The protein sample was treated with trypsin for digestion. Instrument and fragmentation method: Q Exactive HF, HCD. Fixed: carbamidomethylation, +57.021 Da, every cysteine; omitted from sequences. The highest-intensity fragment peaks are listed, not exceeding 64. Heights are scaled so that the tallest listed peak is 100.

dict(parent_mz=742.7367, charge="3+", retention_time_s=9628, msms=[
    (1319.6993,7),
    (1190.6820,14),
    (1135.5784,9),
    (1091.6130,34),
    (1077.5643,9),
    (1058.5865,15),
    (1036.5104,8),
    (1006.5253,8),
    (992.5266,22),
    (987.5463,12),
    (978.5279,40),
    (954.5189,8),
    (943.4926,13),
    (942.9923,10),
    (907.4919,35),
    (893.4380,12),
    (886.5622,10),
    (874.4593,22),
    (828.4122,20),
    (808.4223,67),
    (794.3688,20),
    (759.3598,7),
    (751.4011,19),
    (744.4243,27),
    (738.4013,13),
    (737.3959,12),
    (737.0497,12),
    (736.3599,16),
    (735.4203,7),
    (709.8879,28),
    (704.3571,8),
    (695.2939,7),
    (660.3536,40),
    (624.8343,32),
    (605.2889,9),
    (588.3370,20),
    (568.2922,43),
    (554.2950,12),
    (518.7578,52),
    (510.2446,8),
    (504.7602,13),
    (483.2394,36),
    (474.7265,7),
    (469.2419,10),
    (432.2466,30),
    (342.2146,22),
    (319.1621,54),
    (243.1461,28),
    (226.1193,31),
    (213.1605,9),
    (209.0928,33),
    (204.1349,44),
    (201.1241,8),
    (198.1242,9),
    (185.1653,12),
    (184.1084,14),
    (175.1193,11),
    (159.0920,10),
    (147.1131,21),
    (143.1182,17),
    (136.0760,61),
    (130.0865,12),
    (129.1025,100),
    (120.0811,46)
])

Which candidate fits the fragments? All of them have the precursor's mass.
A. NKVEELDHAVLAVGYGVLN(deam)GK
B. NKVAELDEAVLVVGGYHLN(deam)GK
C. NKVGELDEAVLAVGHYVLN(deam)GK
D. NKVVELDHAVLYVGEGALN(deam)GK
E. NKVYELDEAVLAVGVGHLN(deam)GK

It is A, NKVEELDHAVLAVGYGVLN(deam)GK. Matching the b and y ions to the spectrum gives 27 for A, 9 for B, 9 for C, 12 for D and 10 for E.

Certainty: 0.99
Assigned peaks: 129.10 (y1-H2O), 808.42 (y8), 136.08 (imm(Y)), 319.16 (y3), 518.76 (b9^2), 204.13 (y2), 568.29 (b10^2), 978.53 (y10), 660.35 (b12^2), 483.24 (b8^2), 907.49 (y9), 1091.61 (y11), 624.83 (b11^2), 226.12 (b2-NH3), 432.25 (y4), 709.89 (b13^2), 243.15 (b2), 992.53 (y19^2), 342.21 (b3), 147.11 (y1), 828.41 (b7), 588.34 (y6), 751.40 (y7), 1190.68 (y12), 943.49 (y18^2+i), 738.40 (b14^2), 130.09 (y1-NH3), 185.17 (internal-VL-CO), 942.99 (y18^2), 1135.58 (b10), 213.16 (internal-VL), 1036.51 (b9), 954.52 (b18^2), 510.24 (b9-NH3^2), 474.73 (b8-NH3^2), 1319.70 (b12)